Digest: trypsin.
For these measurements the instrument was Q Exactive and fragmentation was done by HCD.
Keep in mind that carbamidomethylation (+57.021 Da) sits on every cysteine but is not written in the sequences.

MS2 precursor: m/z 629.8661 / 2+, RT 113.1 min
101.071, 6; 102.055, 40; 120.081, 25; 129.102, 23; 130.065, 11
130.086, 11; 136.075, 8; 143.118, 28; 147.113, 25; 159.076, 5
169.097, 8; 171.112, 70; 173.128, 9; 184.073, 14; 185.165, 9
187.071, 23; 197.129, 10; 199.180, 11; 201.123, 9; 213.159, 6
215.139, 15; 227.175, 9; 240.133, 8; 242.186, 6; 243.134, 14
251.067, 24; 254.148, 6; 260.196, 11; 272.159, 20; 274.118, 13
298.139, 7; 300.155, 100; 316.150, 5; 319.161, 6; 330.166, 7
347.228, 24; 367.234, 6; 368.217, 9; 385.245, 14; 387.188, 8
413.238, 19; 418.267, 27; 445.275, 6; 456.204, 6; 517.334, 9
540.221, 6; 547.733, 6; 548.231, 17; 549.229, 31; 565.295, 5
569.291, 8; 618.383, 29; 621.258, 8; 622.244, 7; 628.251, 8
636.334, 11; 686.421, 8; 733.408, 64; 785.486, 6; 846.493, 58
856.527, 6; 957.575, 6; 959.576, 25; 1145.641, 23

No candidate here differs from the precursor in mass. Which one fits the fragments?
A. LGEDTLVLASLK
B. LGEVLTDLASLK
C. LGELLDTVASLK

Option: C; peptide: LGELLDTVASLK. Number of matched b and y ions: 8 for A, 8 for B and 13 for C.

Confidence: 99%
Peaks accounted for: b3 (300.155), b2 (171.112), y7 (733.408), y8 (846.493), imm E (102.055), y6 (618.383), a2 (143.118), y4 (418.267), y9 (959.576), y1 (147.113), y3 (347.228), y1-H2O (129.102), y11 (1145.641), internal-GE (187.071), a3 (272.159), b4 (413.238), internal-EL-CO (215.139), internal-EL (243.134), a4 (385.245), y1-NH3 (130.086), internal-LL-CO (199.180), y2 (260.196), y5 (517.334), internal-LL (227.175), internal-TV-CO (173.128), internal-TV (201.123), internal-DTVA (387.188), internal-DTV-H2O (298.139), internal-LDT (330.166), y2-H2O (242.186), internal-AS (159.076), internal-DTV (316.150)